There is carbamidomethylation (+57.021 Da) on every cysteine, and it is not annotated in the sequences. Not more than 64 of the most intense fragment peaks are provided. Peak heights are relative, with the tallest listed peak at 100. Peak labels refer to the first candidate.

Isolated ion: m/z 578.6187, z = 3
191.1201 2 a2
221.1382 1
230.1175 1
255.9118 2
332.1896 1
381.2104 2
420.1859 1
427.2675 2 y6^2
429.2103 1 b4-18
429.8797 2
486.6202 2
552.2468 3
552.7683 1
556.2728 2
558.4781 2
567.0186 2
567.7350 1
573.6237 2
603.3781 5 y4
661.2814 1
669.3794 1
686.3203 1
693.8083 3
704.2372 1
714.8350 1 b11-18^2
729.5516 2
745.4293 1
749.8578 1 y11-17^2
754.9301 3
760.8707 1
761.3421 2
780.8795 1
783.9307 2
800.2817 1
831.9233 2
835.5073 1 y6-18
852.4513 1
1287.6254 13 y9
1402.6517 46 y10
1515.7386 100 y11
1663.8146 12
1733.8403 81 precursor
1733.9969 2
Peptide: AFIDCCNHITK[hydroxyisobutyryl]LR (0.85)
PTMs: hydroxyisobutyrylation on K11; Molecular formula: C74H120N22O22S2; Explained intensity: 80%; Cleavages seen: 5 of 12; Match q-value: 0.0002; Source protein: Complement C3 (C3, P01027); Location: 723-735; Taxon: Mus musculus

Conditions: Sample origin: Mus musculus. Conditions of this sample: material: kidney. Proteins were proteolysed with trypsin. Spectra from timsTOF Pro. Fragment m/z values are singly charged equivalents where a charge could be assigned, and as recorded otherwise.